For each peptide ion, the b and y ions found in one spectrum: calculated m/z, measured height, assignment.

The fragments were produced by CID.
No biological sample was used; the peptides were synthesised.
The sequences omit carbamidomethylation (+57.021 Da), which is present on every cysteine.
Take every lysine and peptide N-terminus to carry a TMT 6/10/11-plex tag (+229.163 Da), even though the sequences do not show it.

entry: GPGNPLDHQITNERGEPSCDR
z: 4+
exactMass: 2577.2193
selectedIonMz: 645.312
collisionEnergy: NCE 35
mz: [287.192,317.634,369.161,441.266,450.177,488.717,509.269,521.239,537.209,553.238,555.309,566.925,573.299,586.974,605.268,605.982,610.260,629.841,634.261,648.996,652.362,660.784,675.313,680.365,681.347,710.357,713.328,717.326,732.335,737.386,763.304,763.701,764.686,765.446,781.355,802.043,820.325,849.884,879.958,880.473,907.398,908.469,963.940,972.990,1012.466,1017.531,1065.032,1146.525]
height: [2,3,1,6,1,8,14,1,2,4,100,82,30,5,15,7,17,36,34,2,1,25,38,3,4,3,3,73,2,6,6,4,4,14,64,69,7,55,6,43,74,14,7,5,5,2,2,2]
ion: ["b1","y5++","y9+++","b3","y3","y8++","b8++","y13+++","y4","y9++","b4","y14+++","b9++","b14+++","y15+++","b15+++","y10++","b10++","y5","b16+++","b5","y11++","y17+++","b11++","b17+++","b18+++","y18+++","y12++","y19+++","b12++","y6","b19+++","y20+++","b6","y13++","b20+++","y7","y14++","b14++","b7","y15++","b15++","y16++","b16++","y17++","b8","b18++","y20++"]

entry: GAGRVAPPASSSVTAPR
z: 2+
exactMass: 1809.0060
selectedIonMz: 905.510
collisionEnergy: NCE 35
mz: [272.172,343.209,358.229,415.250,438.233,444.257,503.803,535.285,543.325,547.319,571.351,590.835,620.338,630.357,634.351,670.420,683.886,698.389,717.389,726.900,734.409,741.457,762.418,769.928,804.421,818.454,838.510,875.458,935.562,972.511,1006.600,1069.564,1093.632,1140.601,1180.664,1239.669,1267.696,1366.764,1452.792,1467.812,1538.849,1635.902]
height: [8,4,9,1,2,3,3,5,8,9,30,14,15,13,45,17,32,7,15,14,67,44,17,57,16,37,4,92,3,12,11,100,10,52,2,71,2,18,2,16,28,17]
ion: ["y2","y3","b2","b3","y9++","y4","b9++","y11++","y5","b10++","b4","b11++","y13++","y6","b12++","b5","b13++","y14++","y7","y15++","b14++","b6","y16++","b15++","y8","b16++","b7","y9","b8","y10","b9","y11","b10","y12","b11","y13","b12","b13","y15","b14","b15","b16"]

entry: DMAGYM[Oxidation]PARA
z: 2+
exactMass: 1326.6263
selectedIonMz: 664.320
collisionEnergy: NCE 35
mz: [345.197,619.797,914.395,983.444]
height: [100,100,50,50]
ion: ["b1","b9++","b6","y9"]

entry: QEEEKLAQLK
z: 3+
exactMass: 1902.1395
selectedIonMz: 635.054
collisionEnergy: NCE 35
mz: [188.642,358.229,376.276,487.271,489.360,551.811,579.902,608.353,616.314,617.418,643.871,644.424,688.456,707.901,708.945,745.357,764.443,773.466,801.540,1158.797,1286.736,1287.840,1414.794]
height: [3,17,49,30,44,95,90,100,33,67,33,65,66,99,80,40,70,96,26,1,5,1,2]
ion: ["y1++","b1","y1","b2","y2","b5++","y6++","b6++","b3","y3","b7++","y7++","y4","b8++","y8++","b4","b9++","y9++","y5","y6","b7","y7","b8"]

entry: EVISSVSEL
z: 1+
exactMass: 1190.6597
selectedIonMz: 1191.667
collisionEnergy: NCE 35
mz: [359.213,458.281,571.365,658.397,745.429,844.498,931.530,1060.572]
height: [12,34,50,37,54,70,57,100]
ion: ["b1","b2","b3","b4","b5","b6","b7","b8"]

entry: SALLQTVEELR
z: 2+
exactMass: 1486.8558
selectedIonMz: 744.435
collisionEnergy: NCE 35
mz: [288.203,317.202,388.239,417.246,501.323,546.288,586.338,614.407,645.357,843.514,874.463,942.582,987.547,1071.625,1100.631,1171.668,1200.667,1313.751]
height: [66,23,39,29,78,11,5,67,13,29,38,26,55,53,35,32,100,21]
ion: ["y2","b1","b2","y3","b3","y4","y10++","b4","y5","b6","y7","b7","y8","b8","y9","y10","b9","b10"]